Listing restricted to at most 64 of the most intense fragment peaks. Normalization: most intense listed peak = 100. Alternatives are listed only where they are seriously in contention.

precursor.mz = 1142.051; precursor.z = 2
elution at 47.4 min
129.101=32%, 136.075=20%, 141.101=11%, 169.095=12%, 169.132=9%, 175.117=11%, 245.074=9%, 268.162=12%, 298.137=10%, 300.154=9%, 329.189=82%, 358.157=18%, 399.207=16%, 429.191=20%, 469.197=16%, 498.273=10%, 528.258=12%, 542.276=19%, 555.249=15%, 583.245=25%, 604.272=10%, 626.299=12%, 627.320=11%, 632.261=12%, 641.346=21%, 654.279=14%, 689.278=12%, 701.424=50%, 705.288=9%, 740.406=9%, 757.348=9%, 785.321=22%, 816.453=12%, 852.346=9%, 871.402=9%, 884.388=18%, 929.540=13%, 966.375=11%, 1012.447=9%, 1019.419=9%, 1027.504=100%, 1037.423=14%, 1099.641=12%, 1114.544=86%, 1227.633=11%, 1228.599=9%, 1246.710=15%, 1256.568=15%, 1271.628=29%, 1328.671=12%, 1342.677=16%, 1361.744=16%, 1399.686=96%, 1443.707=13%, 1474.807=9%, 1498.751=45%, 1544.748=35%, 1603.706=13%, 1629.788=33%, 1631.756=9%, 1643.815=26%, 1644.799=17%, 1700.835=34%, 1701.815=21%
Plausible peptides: {"C(pyrocam)DKPVAMVGAMLPSTGLGADGPR": "35%"}
Measured neutral mass: 2282.087 Da
Ion assignments:
y1: 175.117
int. PVA: 268.162
y3: 329.189
y6-NH3: 555.249
b5: 583.245
b6: 654.279
b7: 785.321
b8: 884.388
b10: 1012.447
y11: 1027.504
b12: 1256.568
y13: 1271.628
y14: 1342.677
y15: 1399.686
y16: 1498.751
y17: 1629.788
y18: 1700.835

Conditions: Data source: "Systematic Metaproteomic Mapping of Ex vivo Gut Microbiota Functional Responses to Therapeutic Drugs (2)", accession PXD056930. Conditions of this sample: organism: human gut metagenome; material: feces (ex vivo cultured gut microbiota). Cleavage enzyme: trypsin. Setup: Orbitrap Exploris 480, HCD.